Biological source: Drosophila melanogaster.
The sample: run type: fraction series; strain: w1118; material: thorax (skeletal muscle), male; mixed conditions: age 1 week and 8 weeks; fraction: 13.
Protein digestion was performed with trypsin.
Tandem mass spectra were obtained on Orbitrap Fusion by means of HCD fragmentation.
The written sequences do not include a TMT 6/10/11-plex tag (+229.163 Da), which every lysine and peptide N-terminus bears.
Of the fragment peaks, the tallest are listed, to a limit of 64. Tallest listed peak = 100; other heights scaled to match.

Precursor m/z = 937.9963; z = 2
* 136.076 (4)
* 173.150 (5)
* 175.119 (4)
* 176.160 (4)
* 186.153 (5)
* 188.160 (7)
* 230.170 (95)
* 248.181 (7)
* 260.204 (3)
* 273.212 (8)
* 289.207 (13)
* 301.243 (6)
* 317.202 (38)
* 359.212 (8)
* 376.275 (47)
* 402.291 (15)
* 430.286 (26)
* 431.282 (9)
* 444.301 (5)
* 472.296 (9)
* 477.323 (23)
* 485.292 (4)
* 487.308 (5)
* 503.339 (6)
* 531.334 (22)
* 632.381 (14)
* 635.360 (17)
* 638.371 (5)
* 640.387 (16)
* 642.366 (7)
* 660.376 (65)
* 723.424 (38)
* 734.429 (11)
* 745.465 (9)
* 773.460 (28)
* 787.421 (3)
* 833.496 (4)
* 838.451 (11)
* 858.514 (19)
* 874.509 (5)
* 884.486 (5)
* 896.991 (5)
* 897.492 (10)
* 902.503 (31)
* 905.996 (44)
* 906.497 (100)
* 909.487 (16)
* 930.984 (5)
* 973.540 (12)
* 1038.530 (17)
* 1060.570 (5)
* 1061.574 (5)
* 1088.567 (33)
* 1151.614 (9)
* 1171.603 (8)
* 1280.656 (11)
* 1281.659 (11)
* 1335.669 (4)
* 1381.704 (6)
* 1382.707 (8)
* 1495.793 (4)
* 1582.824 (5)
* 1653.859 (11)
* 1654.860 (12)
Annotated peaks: 376.275 [y1 +K], 477.323 [y2 +T], 640.387 [y3 +Y], 787.421 [y4 +M(+15.99)], 317.202 [b1 +S], 430.286 [b2 +L], 531.334 [b3 +T], 660.376 [b4 +E], 773.460 [b5 +I], 902.503 [b6 +E], 973.540 [b7 +A], 1088.567 [b8 +D], 723.424 [y4-CH4SO], 838.451 [y5-CH4SO], 909.487 [y6-CH4SO], 1038.530 [y7-CH4SO], 1151.614 [y8-CH4SO], 1280.656 [y9-CH4SO], 1381.704 [y10-CH4SO], 642.366 [b4-H2O], 884.486 [b6-H2O], 1171.603 [b9-CH4SO], 289.207 [a1], 402.291 [a2], 503.339 [a3], 632.381 [a4], 745.465 [a5], 874.509 [a6], 1060.570 [a8], 905.996 [prec-CH4SO++], 136.076 [imm Y], 230.170 [cleaved tag], 1061.574 [a8 M+1], 1281.659 [y9-CH4SO M+1], 1382.707 [y10-CH4SO M+1]
Best candidate: SLTEIEADM(+15.99)YTK (confidence 0.99)
Modifications: oxidation on M9
Calculated monoisotopic mass: 1873.9749 Da
Precursor mass error: +1.7 ppm
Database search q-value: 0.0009
Neutral mass: 1873.978 Da
Order not fixed by the main ion series: none